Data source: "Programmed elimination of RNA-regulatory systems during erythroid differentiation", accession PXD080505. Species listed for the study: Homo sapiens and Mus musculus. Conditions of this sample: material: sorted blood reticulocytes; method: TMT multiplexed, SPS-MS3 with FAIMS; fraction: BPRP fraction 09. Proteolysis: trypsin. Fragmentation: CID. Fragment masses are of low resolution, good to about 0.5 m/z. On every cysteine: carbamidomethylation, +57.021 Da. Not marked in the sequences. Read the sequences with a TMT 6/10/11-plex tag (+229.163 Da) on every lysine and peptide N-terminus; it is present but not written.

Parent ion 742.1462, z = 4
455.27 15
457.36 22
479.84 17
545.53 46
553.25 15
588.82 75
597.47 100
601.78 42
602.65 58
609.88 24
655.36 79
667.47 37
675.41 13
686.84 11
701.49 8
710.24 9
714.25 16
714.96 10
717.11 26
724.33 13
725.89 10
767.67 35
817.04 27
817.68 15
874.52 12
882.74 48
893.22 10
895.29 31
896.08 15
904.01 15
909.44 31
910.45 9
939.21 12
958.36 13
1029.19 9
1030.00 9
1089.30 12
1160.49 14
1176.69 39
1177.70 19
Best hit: DIQEGADMLMVKPGLPYLDM(+15.99)VR (high, 90%)
Calculated monoisotopic mass: 2964.5529 Da
From protein: Delta-aminolevulinic acid dehydratase (Alad, P10518)
Residues: 241-262
Organism: Mus musculus
Labelled peaks: {"455.27": "y7²⁺", "588.82": "y13³⁺ or y10²⁺", "717.11": "b11²⁺", "767.67": "y11²⁺", "817.04": "y12²⁺", "882.74": "y13²⁺", "895.29": "b12²⁺", "909.44": "y7", "910.45": "y7 isotope", "939.21": "y14²⁺", "958.36": "b7", "1029.19": "b15²⁺", "1176.69": "y10", "1177.70": "y10 isotope"}